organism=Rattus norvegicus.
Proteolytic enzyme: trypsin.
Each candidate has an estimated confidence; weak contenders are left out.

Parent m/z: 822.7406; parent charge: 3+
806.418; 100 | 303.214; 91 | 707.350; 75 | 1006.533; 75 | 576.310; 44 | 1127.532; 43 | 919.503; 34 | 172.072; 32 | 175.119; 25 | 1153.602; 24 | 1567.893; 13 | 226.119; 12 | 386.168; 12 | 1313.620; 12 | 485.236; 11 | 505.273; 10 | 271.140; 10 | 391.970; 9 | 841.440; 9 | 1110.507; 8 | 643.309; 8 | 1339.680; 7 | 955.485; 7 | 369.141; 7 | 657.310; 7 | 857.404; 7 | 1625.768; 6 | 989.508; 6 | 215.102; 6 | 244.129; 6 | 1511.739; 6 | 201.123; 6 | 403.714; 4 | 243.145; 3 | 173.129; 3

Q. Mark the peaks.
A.
y1 +R: 175.119
y2 +K: 303.214
y4 +SD: 505.273
y5 +A: 576.310
y6 +M: 707.350
y7 +V: 806.418
y7^2+: 403.714
y8 +I: 919.503
y9 +S: 1006.533
y10 +F: 1153.602
y11 +W: 1339.680
y13 +GD: 1511.739
y14 +N: 1625.768
b2 +GN: 172.072
b3 +V: 271.140
b4 +D: 386.168
b5 +V: 485.236
b8 +DKL: 841.440
b9 +N: 955.485
b11 +GD: 1127.532
b12 +W: 1313.620
b12^2+: 657.310
y9-NH3: 989.508
b4-NH3: 369.141
b11-NH3: 1110.507
a3: 243.145
internal SI-CO: 173.129
internal SI: 201.123
internal VD: 215.102
internal DK: 244.129

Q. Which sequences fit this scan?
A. {"GNVDVDKLNGDWFSIVMASDKR": "99%"}

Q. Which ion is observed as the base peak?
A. m/z 806.418 is assigned as y7, that is, the last 7 residues (VMASDKR), charge 1+.

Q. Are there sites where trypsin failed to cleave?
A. Cleavage was missed after K7 and K21, for a total of 2.

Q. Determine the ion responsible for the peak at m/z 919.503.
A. Peak at m/z 919.503, assigned y8: the last 8 residues (IVMASDKR), charge 1+.

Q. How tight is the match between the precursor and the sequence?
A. Calc. m/z 822.7409, error -0.4 ppm.